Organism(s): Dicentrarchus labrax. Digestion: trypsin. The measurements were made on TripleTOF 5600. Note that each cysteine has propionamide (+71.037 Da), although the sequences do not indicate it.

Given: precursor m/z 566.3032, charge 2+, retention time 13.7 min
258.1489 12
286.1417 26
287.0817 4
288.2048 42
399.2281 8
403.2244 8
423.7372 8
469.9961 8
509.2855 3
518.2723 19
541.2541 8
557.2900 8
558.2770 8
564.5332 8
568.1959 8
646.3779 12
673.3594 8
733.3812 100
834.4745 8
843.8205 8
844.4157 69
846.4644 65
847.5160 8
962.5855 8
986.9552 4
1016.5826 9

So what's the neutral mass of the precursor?
From (m/z − 1.00728) × 2 we get 1130.592 Da.

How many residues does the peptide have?
The peptide is 10 residues long.

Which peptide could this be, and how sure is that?
DGIISKDDLR, probability 0.99

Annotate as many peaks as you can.
y2: 288.20
y3: 403.22
y6: 733.38
y7: 846.46
y7++: 423.74
y9: 1016.58
b3: 286.14
b4: 399.23
b8: 844.42
a3: 258.15
parent-H2O++: 557.29